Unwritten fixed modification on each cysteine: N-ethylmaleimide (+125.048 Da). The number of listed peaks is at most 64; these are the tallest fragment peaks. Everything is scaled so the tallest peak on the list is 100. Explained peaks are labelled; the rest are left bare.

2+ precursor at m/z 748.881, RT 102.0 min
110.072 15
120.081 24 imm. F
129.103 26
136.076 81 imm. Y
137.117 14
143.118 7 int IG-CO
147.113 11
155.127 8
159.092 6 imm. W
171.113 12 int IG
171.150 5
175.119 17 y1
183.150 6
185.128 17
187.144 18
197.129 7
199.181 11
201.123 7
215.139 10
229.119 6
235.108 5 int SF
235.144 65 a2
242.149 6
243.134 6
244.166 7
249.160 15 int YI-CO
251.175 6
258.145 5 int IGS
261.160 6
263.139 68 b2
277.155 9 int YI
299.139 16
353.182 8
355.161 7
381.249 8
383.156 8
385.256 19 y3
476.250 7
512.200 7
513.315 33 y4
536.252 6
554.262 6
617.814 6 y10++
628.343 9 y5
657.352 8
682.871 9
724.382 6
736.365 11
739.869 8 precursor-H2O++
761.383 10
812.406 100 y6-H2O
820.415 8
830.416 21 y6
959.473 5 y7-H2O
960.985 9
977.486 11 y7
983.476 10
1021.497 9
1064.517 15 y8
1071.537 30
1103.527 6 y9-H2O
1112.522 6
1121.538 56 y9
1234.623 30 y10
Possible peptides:
* VYIGSFW[Oxidation]DQPLR (0.90)
Formula: C71H101N17O19
Matched intensity: 62%
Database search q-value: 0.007
Organism: Drosophila melanogaster
Neutral mass: 1495.747 Da
Order not shown by the fragments: V1-Y2, P10-L11

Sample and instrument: The analysed material came from Drosophila melanogaster. Sample conditions: strain: S2R+; material: cells; silac mix: Hakai knockdown (heavy) vs lacZ control knockdown (light), forward. The proteins were cleaved with trypsin. Spectra were recorded on Q Exactive Plus using HCD fragmentation.